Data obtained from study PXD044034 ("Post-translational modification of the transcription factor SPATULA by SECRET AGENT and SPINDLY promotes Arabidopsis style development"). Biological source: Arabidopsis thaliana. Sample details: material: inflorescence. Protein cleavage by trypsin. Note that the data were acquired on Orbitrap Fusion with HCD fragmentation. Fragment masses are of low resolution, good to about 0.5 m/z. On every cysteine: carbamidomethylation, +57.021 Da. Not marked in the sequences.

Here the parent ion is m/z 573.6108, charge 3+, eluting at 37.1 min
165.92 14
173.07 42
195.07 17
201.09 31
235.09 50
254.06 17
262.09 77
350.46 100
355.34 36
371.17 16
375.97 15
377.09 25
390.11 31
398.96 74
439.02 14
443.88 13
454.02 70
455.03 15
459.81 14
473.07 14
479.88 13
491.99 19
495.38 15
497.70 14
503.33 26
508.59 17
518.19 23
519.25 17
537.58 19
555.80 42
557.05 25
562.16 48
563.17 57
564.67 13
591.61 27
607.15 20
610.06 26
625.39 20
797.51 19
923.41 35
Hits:
1. SLIGVHGSGDPHADNSR (high, 99%)
Mods: none
Calculated mass: 1717.8132 Da
Intensity explained: 25%
Cleavages seen: 6 of 16
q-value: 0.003
Cleavage: one end was not made by the enzyme
Residues the ladder does not order: S1-L2, I3-G4, H6-D10, P11-H12, A13-N15, S16-R17
Peaks accounted for: 173.07 = a2, 201.09 = b2, 262.09 = y2, 371.17 = b4, 375.97 = b8^2+ or y3, 473.07 = y4-H2O, 562.16 = y5, 625.39 = y12^2+, 923.41 = b10